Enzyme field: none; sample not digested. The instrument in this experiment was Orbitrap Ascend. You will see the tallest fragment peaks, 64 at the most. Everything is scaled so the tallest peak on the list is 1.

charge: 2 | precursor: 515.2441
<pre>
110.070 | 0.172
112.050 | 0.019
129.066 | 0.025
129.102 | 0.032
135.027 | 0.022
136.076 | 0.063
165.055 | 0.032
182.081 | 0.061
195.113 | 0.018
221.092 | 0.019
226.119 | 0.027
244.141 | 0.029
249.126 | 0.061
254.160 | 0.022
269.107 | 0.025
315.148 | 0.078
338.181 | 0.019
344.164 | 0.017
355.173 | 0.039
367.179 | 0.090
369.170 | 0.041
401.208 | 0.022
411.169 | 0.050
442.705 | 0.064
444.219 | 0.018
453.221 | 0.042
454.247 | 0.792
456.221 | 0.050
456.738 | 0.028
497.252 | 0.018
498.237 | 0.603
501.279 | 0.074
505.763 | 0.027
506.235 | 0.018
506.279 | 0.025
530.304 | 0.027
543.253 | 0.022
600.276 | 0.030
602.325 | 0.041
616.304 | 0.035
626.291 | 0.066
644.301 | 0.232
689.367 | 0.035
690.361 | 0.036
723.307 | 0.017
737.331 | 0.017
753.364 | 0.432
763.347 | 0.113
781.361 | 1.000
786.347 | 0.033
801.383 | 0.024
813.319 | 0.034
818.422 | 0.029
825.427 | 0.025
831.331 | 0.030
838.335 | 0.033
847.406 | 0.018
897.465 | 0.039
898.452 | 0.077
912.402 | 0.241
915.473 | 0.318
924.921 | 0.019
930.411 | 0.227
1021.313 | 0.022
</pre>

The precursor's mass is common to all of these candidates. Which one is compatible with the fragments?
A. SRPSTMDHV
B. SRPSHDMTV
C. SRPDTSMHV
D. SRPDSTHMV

D, sequence SRPDSTHMV.

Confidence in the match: secure, 99%
Interpreted peaks:
b(7): 781.361
a(7): 753.364
b(8): 912.402
b(6): 644.301
Imm-H: 110.070
b(7)-H2O: 763.347
b(6)-H2O: 626.291
y(2): 249.126
b(4): 456.221
a(6): 616.304
y(7): 786.347
b(2): 244.141
b(5): 543.253
precursor-H2O++: 506.235